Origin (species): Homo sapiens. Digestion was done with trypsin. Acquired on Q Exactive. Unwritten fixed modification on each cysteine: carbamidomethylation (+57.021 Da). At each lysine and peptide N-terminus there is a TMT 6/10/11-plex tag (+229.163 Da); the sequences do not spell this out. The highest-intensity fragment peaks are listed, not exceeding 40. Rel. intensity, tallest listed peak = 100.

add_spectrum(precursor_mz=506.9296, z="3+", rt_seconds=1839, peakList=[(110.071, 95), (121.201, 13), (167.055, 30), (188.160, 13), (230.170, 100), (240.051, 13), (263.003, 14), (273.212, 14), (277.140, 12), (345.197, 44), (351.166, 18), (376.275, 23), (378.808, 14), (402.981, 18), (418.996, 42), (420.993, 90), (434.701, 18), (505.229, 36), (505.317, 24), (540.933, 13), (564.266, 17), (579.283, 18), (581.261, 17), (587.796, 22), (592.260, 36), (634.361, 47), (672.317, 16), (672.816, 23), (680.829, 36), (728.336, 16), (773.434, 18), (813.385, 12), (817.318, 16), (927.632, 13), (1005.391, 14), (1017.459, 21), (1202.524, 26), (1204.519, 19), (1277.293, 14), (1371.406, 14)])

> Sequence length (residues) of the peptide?
It contains 8 residues.

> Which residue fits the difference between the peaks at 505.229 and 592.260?
Subtraction gives 87.031, which matches the residue mass of serine (S) (87.032).

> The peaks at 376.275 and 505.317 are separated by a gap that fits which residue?
The step is 129.042; glutamate (E) has residue mass 129.043 and matches it.

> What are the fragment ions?
* 376.28 = y(1)
* 505.32 = y(2)
* 634.36 = y(3)
* 587.80 = y(7) 2+
* 345.20 = b(1)
* 505.23 = b(2)
* 592.26 = b(3)
* 773.43 = y(4)-NH3
* 579.28 = y(7)-NH3 2+
* 434.70 = b(5)-NH3 2+
* 564.27 = a(3)
* 110.07 = imm H
* 230.17 = whole tag

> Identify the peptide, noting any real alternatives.
1. DCSHREEK 99%

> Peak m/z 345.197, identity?
The ion observed at m/z 345.197 is b(1). It represents the first residue (D), charge 1+.